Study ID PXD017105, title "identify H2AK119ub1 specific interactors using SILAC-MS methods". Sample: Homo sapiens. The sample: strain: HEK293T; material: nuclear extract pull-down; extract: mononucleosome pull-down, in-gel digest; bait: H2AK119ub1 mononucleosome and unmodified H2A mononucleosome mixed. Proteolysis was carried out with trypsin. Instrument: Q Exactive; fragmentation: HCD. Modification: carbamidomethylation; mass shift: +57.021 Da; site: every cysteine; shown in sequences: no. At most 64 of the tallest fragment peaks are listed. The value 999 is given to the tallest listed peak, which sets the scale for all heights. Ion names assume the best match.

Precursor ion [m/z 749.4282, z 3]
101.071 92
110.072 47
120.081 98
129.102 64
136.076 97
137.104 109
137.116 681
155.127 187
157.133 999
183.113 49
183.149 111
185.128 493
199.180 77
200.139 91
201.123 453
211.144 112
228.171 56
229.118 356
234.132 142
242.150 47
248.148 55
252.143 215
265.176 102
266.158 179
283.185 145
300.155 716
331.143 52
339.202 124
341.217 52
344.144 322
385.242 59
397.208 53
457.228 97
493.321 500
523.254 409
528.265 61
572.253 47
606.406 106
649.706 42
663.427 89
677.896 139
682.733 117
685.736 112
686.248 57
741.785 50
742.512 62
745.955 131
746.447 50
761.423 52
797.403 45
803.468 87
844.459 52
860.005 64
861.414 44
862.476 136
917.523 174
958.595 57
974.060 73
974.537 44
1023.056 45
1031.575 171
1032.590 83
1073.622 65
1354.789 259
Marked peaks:
y1 +K[+8.0142] 155.127
y2 +Q 283.185
y4 +PI 493.321
y5 +L 606.406
y6 +K[+8.0142] 742.512
y8 +SE 958.595
y9 +D 1073.622
y12 +PLA 1354.789
y12++ 677.896
y13++ +K[+8.0142] 745.955
y14++ +D 803.468
y15++ +L 860.005
y16++ +D 917.523
y17++ +I 974.060
y17+++ 649.706
y18++ +D 1031.575
b2 +AL 185.128
b3 +D 300.155
b5 +ID 528.265
y1-H2O 137.116
y2-H2O 265.176
y2-NH3 266.158
y18-NH3++ 1023.056
a2 157.133
int(PL-CO) 183.149
int(LD-CO) 201.123
int(PL) 211.144
int(LD) 229.118
int(IQ) 242.150
int(DK[+8.0142]) 252.143
int(PIQ) 339.202
int(DID) 344.144
int(PLAD) 397.208
int(LDID) 457.228
Q immonium 101.071
Matches:
  ALDIDLDK[+8.0142]PLADSEK[+8.0142]LPIQK[+8.0142], high
Elemental formula: C81[13C]18H168N18[15N]6O33; Theoretical neutral mass: 2245.2632 Da; Mass error: -0.2 ppm; Species: Homo sapiens; Measured neutral mass: 2245.263 Da; Order not shown by the fragments: A1-L2, P9-A11, S13-E14, P17-I18